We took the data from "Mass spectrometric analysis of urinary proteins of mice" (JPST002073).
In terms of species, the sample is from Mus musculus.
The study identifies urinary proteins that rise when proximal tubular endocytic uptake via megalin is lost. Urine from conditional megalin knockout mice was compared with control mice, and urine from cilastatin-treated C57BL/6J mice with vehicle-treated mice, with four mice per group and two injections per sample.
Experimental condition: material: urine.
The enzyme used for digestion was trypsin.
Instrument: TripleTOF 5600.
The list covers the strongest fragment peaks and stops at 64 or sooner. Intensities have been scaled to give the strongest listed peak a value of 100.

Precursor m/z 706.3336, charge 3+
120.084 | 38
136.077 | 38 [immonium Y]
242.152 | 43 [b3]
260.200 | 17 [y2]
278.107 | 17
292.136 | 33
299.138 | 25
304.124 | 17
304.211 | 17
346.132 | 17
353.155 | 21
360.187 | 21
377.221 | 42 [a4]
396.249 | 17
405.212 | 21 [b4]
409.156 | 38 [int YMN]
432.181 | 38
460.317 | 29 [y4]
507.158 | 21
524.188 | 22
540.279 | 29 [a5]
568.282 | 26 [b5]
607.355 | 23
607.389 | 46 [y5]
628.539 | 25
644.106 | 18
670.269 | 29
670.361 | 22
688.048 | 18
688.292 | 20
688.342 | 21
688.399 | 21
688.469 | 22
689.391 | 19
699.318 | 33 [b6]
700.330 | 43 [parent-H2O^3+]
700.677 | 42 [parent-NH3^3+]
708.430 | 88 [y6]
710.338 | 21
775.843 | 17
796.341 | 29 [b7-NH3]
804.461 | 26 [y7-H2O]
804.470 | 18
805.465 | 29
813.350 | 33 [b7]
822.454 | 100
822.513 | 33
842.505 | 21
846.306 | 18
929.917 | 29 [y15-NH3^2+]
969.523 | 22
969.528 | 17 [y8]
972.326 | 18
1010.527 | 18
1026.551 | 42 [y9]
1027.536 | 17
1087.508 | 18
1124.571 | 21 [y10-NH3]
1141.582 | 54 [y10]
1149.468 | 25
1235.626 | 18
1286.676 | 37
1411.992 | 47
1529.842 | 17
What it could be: {"AGIYYMNYDGFNTFSILK": 0.99}
Elemental formula: C100H141N21O28S; Precursor error: -8.8 ppm; Matched intensity: 43%; Cleavages seen: 12 of 17; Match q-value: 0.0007; Precursor neutral mass: 2115.979 Da